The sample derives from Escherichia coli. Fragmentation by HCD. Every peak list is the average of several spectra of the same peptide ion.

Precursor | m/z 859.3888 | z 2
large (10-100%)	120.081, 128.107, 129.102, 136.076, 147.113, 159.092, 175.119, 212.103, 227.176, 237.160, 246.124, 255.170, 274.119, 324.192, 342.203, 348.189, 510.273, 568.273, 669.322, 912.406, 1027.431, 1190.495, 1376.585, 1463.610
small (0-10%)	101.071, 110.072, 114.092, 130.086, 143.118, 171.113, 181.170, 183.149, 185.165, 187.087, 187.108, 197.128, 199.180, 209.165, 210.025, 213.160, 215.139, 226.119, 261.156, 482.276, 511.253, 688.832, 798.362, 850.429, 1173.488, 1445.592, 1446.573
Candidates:
1. (+42.01)-LVSWYDNETGYSNK - secure
Chemical formula: C77H108N18O27; Theoretical neutral mass: 1716.7631 Da; Intensity explained: 81%; Cleavages seen: 12 of 13; From protein: Glyceraldehyde-3-phosphate dehydrogenase A (gapA, P0A9B2); Residues: 308-321
Assigned peaks: 147.113 [y1+], 261.156 [y2+], 348.189 [y3+], 511.253 [y4+], 568.273 [y5+], 669.322 [y6+], 798.362 [y7+], 912.406 [y8+], 1027.431 [y9+], 1190.495 [y10+], 1376.585 [y11+], 1463.610 [y12+], 255.170 [b2+], 342.203 [b3+], 129.102 [y1-H2O+], 130.086 [y1-NH3+], 1445.592 [y12-H2O+], 1446.573 [y12-NH3+], 237.160 [b2-H2O+], 324.192 [b3-H2O+], 510.273 [b4-H2O+], 128.107 [a1+], 227.176 [a2+], 187.108 [int(VS)], 246.124 [int(SW-CO)], 274.119 [int(SW)], 136.076 [immonium Y], 159.092 [immonium W]